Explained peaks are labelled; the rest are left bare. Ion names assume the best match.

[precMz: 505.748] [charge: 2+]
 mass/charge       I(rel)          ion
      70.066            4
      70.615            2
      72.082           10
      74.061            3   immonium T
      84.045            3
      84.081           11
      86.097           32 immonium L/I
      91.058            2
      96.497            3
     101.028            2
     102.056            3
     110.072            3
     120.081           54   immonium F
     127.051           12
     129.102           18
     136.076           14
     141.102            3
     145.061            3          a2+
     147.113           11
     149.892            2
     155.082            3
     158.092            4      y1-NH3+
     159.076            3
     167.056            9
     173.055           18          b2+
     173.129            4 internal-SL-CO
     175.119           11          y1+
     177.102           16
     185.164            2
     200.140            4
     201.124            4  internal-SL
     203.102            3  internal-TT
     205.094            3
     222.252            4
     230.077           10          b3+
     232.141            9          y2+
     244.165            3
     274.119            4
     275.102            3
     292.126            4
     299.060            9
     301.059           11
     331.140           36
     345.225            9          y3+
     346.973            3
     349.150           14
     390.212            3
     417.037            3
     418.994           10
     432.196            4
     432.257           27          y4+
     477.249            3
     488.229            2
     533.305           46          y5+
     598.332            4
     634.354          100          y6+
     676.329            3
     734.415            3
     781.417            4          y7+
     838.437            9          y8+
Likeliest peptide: GDGFTTSLGR, probability 99%
Elemental formula: C42H67N13O16
Calculated monoisotopic mass: 1009.4829 Da
Precursor neutral mass: 1009.481 Da
Order not fixed by the main ion series: G1-D2

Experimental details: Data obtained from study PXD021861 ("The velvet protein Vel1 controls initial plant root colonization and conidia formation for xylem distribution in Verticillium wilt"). Sample organism: Verticillium dahliae JR2. The sample: strain: JR2; material: mycelium; medium: potato dextrose medium; time: 72 h growth; extract: GFP-Trap affinity pull-down. Proteolytic enzyme: trypsin. The spectra were recorded on Q Exactive HF. These are deconvoluted peaks, so an ion of higher charge, the precursor included, can appear at its 1+ m/z.